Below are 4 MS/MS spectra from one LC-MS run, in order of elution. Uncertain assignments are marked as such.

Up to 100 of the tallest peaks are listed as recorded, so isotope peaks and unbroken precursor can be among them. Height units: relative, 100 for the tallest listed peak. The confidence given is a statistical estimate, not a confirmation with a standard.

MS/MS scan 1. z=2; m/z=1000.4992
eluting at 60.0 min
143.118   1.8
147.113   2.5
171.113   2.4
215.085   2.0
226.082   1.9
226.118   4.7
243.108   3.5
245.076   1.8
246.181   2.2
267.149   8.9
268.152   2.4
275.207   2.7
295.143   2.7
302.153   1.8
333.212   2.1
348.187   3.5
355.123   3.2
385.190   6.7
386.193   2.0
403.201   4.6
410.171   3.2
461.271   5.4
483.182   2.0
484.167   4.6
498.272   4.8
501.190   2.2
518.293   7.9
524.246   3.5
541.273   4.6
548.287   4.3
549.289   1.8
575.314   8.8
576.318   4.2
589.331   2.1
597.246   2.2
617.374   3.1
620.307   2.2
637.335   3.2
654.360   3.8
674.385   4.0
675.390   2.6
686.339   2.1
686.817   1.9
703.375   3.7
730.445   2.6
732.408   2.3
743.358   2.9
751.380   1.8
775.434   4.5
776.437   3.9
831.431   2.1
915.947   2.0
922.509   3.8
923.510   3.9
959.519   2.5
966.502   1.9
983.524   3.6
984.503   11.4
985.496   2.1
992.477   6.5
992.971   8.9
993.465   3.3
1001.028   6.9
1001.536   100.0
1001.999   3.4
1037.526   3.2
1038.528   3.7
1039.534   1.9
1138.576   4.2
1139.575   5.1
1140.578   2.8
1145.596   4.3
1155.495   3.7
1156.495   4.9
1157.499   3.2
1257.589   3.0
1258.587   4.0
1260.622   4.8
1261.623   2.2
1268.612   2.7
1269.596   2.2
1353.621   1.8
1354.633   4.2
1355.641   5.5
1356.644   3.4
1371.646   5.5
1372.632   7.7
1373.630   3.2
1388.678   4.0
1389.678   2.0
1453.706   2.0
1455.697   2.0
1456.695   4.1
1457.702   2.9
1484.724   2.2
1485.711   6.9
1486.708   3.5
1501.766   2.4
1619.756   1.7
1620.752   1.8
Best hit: AVMTILNGTDHDAIC[+71.0371]QVK (confidence 70%)
Precursor neutral mass: 1998.984 Da
Peaks accounted for:
147.113 → y1
246.181 → y2
548.287 → y4
732.408 → y6
984.503 → y8
1257.589 → y11
1371.646 → y12
1484.724 → y13
171.113 → b2
302.153 → b3
403.201 → b4
1268.612 → b12
1353.621 → y12-H2O
385.190 → b4-H2O
498.272 → b5-H2O
143.118 → a2
386.193 → b4-H2O iso1
549.289 → y4 iso1
1258.587 → y11 iso1

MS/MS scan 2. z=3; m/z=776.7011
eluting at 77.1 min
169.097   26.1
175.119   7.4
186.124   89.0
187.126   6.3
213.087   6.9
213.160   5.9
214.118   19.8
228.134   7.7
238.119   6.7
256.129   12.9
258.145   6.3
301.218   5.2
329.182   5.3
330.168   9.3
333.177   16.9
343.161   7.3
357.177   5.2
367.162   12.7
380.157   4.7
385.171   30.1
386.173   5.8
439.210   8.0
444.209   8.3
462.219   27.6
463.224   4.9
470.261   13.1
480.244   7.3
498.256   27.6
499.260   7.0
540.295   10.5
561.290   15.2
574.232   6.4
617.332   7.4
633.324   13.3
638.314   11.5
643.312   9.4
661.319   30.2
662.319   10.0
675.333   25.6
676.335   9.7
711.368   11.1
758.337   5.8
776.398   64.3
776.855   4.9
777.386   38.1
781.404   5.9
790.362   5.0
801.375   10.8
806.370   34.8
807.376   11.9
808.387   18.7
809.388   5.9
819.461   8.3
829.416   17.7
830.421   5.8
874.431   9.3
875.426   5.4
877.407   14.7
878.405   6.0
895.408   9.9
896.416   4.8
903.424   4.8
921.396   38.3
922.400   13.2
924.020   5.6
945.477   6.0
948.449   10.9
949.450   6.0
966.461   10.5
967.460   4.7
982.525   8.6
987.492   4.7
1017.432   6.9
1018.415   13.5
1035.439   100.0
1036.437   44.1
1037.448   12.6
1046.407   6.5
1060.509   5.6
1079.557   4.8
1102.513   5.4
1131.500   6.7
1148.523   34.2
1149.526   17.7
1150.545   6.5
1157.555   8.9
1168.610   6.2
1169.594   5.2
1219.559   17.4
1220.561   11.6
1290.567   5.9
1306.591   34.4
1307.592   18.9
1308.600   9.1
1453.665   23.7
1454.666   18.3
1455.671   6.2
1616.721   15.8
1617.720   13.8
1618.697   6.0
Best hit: NVPASELYFSAINDMNVEGEK as its M+1 isotope (confidence 99%)
Precursor neutral mass: 2327.081 Da (M+1 peak)
Residues the ladder does not order: N1-V2, P3-L7, G19-K21
Peaks accounted for:
333.177 → y3
462.219 → y4
561.290 → y5
675.333 → y6
806.370 → y7
921.396 → y8
1035.439 → y9
1148.523 → y10
1219.559 → y11
1306.591 → y12
1453.665 → y13
1616.721 → y14
214.118 → b2
711.368 → b7
874.431 → b8
258.145 → y2-H2O
444.209 → y4-H2O
1017.432 → y9-H2O
1018.415 → y9-NH3
1131.500 → y10-NH3
186.124 → a2
169.097 → internal-PA
228.134 → internal-IN
238.119 → internal-PAS-H2O
256.129 → internal-PAS
330.168 → internal-SEL
343.161 → internal-IND
385.171 → internal-PASE
498.256 → internal-PASEL
661.319 → internal-PASELY
187.126 → a2 iso1
386.173 → internal-PASE iso1
463.224 → y4 iso1
499.260 → internal-PASEL iso1
662.319 → internal-PASELY iso1
676.335 → y6 iso1
807.376 → y7 iso1
922.400 → y8 iso1
1036.437 → y9 iso1
1037.448 → y9 iso2
1149.526 → y10 iso1
1220.561 → y11 iso1
1307.592 → y12 iso1
1308.600 → y12 iso2
1454.666 → y13 iso1
1455.671 → y13 iso2
1617.720 → y14 iso1

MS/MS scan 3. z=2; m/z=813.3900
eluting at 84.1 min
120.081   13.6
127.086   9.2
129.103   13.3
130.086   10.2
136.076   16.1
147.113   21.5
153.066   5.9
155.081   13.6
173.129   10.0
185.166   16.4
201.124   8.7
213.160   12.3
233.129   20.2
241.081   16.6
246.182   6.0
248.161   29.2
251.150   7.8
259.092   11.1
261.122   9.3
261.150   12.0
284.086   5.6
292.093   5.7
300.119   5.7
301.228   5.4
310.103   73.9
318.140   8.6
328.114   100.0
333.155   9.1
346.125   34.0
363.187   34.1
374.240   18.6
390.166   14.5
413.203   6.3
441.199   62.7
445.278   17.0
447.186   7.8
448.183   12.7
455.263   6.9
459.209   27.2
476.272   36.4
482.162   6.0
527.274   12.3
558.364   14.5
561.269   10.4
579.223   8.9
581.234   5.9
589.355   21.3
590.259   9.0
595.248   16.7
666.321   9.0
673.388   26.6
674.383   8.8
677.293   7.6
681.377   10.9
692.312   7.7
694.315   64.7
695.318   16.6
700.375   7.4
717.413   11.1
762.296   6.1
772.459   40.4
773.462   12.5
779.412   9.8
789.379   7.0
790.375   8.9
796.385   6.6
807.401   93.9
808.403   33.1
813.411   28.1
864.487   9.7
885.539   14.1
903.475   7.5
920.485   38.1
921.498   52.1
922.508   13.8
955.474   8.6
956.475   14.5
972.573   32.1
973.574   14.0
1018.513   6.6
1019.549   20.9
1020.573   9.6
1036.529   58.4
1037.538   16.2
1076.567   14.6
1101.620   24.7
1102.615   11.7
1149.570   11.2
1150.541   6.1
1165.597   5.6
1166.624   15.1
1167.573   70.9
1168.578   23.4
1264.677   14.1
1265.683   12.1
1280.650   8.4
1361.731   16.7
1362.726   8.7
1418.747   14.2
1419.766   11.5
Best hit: [+27.9949]-ETSLMDGFQILDTK (confidence 75%); or ET[+27.9949]SLMDGFQILDTK (confidence 15%)
The doubt is over which residue is modified.
Precursor neutral mass: 1624.765 Da
Peaks accounted for for the leading candidate:
147.113 → y1
248.161 → y2
363.187 → y3
476.272 → y4
589.355 → y5
717.413 → y6
864.487 → y7
921.498 → y8
1036.529 → y9
1167.573 → y10
1280.650 → y11
259.092 → b2
346.125 → b3
459.209 → b4
762.296 → b7
129.103 → y1-H2O
130.086 → y1-NH3
1018.513 → y9-H2O
1149.570 → y10-H2O
1150.541 → y10-NH3
241.081 → b2-H2O
328.114 → b3-H2O
441.199 → b4-H2O
333.155 → internal-GFQ
448.183 → internal-DGFQ
120.081 → F immonium
922.508 → y8 iso1
1037.538 → y9 iso1
1168.578 → y10 iso1

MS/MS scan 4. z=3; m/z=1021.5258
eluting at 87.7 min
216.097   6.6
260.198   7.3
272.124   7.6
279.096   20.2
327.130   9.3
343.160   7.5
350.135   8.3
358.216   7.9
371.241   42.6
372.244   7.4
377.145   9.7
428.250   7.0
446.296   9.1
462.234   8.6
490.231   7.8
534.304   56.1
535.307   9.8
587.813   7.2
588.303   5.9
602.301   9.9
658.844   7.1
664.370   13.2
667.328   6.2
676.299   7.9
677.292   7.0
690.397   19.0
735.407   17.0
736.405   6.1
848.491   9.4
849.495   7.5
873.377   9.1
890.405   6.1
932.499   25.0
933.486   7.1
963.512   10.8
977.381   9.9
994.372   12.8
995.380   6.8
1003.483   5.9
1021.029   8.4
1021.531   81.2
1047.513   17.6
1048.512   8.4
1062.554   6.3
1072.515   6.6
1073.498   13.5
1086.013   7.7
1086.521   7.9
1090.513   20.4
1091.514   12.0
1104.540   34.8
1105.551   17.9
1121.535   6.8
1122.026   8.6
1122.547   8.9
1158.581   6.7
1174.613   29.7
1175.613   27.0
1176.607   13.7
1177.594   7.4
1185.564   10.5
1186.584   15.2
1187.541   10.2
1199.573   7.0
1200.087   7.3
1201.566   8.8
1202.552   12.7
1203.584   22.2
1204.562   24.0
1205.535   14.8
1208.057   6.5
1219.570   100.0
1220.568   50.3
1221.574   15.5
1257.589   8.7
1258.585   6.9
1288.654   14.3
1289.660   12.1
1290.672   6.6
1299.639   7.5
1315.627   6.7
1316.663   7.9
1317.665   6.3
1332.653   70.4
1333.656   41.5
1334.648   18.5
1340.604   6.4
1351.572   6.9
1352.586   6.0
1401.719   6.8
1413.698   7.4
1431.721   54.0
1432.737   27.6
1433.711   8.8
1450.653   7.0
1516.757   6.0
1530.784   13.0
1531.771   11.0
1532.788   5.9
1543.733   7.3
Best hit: GGFDLTNNASLLLSQVVLDGDNQGVYPVR as its M+1 isotope (confidence 99%)
Precursor neutral mass: 3061.556 Da (M+1 peak)
Residues the ladder does not order: G1-D4, T6-A9, S10-L11, S14-Q15, N22-Q23, G24-V25, P27-R29
Peaks accounted for:
371.241 → y3
534.304 → y4
690.397 → y6
932.499 → y8
1047.513 → y9
1104.540 → y10
1219.570 → y11
1332.653 → y12
1431.721 → y13
1530.784 → y14
377.145 → b4
490.231 → b5
890.405 → b9
1090.513 → b11
1203.584 → b12
1316.663 → b13
1201.566 → y11-H2O
1202.552 → y11-NH3
1315.627 → y12-NH3
1413.698 → y13-H2O
873.377 → b9-NH3
1072.515 → b11-H2O
1073.498 → b11-NH3
1186.584 → b12-NH3
1299.639 → b13-NH3
462.234 → a5
216.097 → internal-TN
428.250 → internal-LSQV
372.244 → y3 iso1
535.307 → y4 iso1
1048.512 → y9 iso1
1091.514 → b11 iso1
1105.551 → y10 iso1
1220.568 → y11 iso1
1221.574 → y11 iso2
1317.665 → b13 iso1
1333.656 → y12 iso1
1334.648 → y12 iso2
1432.737 → y13 iso1

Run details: Sampled organism(s): Segatella baroniae B14. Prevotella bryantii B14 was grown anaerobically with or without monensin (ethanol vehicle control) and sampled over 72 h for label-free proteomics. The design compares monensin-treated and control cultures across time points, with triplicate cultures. Recorded for this sample: strain: B14; material: cells; medium: M2-B. The protease used was trypsin. Mass spectrometer Q Exactive HF, fragmentation HCD.